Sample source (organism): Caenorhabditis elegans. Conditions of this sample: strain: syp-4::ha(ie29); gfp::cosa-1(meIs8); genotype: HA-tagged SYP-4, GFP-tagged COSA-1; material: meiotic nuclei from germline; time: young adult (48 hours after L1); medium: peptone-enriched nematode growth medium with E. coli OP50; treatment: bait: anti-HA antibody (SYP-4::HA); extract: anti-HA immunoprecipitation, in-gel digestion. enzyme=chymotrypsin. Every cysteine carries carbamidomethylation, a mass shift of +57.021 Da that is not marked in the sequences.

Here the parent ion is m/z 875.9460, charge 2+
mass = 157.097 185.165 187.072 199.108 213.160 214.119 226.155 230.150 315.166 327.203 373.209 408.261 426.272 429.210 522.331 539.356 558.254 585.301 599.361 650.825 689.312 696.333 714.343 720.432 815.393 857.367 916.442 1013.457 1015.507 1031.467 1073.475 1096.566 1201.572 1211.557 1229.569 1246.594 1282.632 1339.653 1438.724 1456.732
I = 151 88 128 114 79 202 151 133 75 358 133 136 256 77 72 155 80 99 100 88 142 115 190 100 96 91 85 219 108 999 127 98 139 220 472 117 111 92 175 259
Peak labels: 157.10 = b2, 185.17 = int. VL-CO, 187.07 = int. GE, 199.11 = int. PT, 213.16 = int. VL, 214.12 = b3, 230.15 = int. TK, 315.17 = int. GKE, 327.20 = int. PTK, 426.27 = int. PTKV, 522.33 = y4, 539.36 = int. PTKVL, 585.30 = b7, 696.33 = b8-H2O, 714.34 = b8, 720.43 = y6, 815.39 = b9, 916.44 = b10, 1013.46 = b11-H2O, 1031.47 = b11, 1201.57 = a13, 1211.56 = b13-H2O, 1229.57 = b13, 1339.65 = b14-H2O, 1438.72 = b15-H2O, 1456.73 = b15
Proposed peptides:
1. GVGEGGKETTDPTKVLY [0.99]
Modifications: none
Mass error: -0.6 ppm
Bonds covered: 9 of 16
Taxon: Caenorhabditis elegans
Stretches of unproven order: G1-V2, E4-K7, P12-T13, K14-V15, L16-Y17